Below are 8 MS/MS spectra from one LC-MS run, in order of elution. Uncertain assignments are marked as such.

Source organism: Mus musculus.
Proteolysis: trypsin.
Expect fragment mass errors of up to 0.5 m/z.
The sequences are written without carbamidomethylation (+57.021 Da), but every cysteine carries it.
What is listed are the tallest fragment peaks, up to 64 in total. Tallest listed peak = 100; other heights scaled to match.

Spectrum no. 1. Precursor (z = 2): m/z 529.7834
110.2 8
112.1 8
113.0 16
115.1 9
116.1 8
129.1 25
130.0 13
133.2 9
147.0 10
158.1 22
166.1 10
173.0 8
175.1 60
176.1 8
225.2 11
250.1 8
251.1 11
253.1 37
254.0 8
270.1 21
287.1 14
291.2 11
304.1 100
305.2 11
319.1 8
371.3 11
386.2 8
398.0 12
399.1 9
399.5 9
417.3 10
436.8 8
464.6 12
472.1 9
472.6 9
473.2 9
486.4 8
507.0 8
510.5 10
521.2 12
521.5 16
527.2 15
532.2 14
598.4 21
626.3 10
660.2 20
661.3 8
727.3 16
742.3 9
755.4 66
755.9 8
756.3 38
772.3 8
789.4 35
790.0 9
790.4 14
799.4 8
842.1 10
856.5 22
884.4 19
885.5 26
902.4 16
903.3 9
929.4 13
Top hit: LREQVEER (95%)
Marked peaks:
mz,ion
175.1,y1
253.1,b2-NH3
270.1,b2
304.1,y2
386.2,y6-H2O++
473.2,y7++
527.2,b4
532.2,y4
626.3,b5
660.2,y5
661.3,y5 isotope
755.4,b6
772.3,y6-NH3
789.4,y6
884.4,b7

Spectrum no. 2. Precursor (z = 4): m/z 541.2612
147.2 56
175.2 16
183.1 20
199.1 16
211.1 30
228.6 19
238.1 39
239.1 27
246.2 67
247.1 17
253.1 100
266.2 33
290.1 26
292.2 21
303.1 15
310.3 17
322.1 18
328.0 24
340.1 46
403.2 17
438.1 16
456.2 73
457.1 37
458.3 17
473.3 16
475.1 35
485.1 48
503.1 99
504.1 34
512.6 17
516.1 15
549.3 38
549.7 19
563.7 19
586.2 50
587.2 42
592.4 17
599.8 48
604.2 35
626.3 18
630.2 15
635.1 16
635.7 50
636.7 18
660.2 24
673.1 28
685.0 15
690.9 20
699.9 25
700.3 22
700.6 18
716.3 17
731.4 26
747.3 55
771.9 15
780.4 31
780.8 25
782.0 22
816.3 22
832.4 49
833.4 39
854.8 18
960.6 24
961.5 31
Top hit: no reliable match

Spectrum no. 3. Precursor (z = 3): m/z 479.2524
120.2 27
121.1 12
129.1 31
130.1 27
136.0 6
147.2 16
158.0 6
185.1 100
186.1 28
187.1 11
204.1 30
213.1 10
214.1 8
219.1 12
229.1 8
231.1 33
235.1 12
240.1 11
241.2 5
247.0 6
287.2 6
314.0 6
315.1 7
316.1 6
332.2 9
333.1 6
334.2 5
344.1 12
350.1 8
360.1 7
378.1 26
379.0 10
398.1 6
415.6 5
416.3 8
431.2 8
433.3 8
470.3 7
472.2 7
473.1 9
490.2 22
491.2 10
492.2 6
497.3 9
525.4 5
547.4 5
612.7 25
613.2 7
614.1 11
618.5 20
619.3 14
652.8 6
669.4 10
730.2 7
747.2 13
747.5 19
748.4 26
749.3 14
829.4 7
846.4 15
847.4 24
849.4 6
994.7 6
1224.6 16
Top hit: no reliable match

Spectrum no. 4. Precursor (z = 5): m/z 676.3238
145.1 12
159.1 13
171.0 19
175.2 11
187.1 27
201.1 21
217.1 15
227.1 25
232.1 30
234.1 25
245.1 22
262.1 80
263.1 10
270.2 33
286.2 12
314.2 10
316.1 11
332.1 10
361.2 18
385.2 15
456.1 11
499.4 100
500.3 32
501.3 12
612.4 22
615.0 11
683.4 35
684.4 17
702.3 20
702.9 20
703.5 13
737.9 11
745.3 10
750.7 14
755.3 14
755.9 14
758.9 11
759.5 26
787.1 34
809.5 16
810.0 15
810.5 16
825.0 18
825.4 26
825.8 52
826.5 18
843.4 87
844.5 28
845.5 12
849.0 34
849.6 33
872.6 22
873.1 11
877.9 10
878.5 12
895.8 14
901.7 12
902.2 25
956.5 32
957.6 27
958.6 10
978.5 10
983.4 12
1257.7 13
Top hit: unidentified

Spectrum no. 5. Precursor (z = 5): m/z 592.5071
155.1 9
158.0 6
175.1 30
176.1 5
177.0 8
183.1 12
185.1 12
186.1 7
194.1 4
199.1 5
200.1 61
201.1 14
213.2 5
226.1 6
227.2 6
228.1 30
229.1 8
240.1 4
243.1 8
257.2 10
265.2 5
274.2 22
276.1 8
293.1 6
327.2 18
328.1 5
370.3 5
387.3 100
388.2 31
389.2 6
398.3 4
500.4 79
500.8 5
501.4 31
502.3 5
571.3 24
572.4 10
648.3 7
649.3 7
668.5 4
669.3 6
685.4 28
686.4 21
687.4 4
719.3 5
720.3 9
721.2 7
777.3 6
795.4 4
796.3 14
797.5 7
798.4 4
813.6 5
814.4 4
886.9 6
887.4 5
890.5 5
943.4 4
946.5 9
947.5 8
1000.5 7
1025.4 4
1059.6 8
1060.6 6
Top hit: no confident match

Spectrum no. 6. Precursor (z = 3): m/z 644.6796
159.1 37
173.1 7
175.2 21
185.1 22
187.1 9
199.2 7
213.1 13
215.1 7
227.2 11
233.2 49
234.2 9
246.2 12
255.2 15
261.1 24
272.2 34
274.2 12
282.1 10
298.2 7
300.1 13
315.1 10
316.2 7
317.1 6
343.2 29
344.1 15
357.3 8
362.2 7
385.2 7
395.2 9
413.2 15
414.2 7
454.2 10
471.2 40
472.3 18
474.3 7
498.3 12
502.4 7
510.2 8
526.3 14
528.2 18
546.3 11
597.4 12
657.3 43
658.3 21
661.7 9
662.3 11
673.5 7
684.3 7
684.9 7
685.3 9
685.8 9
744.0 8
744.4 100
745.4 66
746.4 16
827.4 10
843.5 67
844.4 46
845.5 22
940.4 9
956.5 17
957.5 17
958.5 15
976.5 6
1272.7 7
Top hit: none found

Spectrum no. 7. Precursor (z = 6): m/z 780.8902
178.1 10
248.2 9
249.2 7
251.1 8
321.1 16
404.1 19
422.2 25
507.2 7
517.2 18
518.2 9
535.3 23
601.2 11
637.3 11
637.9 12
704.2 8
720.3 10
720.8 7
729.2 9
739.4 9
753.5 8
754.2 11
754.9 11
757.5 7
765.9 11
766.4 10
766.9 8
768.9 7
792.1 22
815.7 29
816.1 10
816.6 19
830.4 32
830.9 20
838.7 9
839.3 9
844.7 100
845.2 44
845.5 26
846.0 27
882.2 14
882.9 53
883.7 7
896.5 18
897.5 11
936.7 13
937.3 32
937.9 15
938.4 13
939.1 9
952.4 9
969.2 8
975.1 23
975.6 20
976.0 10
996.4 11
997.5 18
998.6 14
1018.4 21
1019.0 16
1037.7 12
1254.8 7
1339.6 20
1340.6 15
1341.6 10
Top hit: none found

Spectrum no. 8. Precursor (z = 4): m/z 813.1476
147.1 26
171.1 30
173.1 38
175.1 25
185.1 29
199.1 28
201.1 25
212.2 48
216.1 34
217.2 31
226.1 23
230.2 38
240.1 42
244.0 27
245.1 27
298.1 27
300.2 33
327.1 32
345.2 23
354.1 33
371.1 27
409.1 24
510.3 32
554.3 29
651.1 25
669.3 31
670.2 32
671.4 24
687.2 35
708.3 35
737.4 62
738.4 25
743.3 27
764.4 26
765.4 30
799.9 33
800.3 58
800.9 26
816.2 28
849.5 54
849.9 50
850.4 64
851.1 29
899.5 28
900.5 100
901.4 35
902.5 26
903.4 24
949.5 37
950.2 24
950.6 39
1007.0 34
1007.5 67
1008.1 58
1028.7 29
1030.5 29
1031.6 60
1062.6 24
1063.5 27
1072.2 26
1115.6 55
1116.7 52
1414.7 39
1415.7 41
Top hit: no reliable match